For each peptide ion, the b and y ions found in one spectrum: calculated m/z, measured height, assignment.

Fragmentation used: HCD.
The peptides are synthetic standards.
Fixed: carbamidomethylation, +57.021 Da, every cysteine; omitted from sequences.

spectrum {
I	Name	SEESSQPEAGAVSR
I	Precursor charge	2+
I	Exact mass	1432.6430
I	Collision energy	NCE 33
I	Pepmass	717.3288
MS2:
[175.119,2] y1
[217.082,25] b2
[262.151,4] y2
[346.124,12] b3
[361.219,3] y3
[393.709,3] y8^2+
[432.257,2] y4
[433.157,6] b4
[489.278,8] y5
[520.189,2] b5
[560.315,10] y6
[648.247,2] b6
[689.358,3] y7
[786.410,100] y8
[914.469,9] y9
[1001.501,10] y10
[1088.533,10] y11
[1217.576,4] y12
}

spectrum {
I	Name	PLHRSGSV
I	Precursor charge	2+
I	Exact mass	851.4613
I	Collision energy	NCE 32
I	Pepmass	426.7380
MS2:
[118.086,7] y1
[205.118,3] y2
[211.144,8] b2
[321.670,29] y6^2+
[324.682,1] b6^2+
[348.203,2] b3
[368.198,4] b7^2+
[378.212,12] y7^2+
[504.304,1] b4
[505.273,17] y5
[642.332,100] y6
[648.358,2] b6
[735.390,3] b7
[755.416,50] y7
}

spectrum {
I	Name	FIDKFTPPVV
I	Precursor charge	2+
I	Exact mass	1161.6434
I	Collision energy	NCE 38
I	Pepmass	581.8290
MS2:
[118.086,14] y1
[217.155,11] y2
[261.160,25] b2
[314.207,36] y3
[376.187,7] b3
[411.260,100] y4
[425.229,13] b7^2+
[504.282,7] b4
[651.350,9] b5
[752.398,35] b6
[849.451,9] b7
[902.498,6] y8
}

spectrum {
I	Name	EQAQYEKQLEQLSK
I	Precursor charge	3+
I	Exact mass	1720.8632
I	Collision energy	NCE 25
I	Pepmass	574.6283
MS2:
[147.113,6] y1
[234.145,9] y2
[258.108,20] b2
[329.146,2] b3
[347.229,5] y3
[359.211,5] y6^2+
[423.240,3] y7^2+
[457.204,3] b4
[475.287,10] y4
[487.287,18] y8^2+
[551.809,24] y9^2+
[604.330,36] y5
[624.299,1] b10^2+
[633.340,85] y10^2+
[697.370,43] y11^2+
[717.414,23] y6
[732.888,100] y12^2+
[796.918,5] y13^2+
[845.473,7] y7
[973.568,2] y8
}

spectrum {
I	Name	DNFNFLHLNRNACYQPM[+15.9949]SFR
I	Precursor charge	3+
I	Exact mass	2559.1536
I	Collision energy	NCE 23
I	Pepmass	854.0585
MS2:
[230.077,50] b2
[491.188,17] b4
[638.257,50] b5
[653.308,33] y5
[780.346,50] y12^2+
[781.366,33] y6
[808.873,33] b13^2+
[836.888,67] y13^2+
[888.400,33] b7
[905.417,100] y14^2+
[944.429,17] y7
[954.434,33] b15^2+
[961.959,50] y15^2+
[1035.493,17] y16^2+
[1092.515,17] y17^2+
}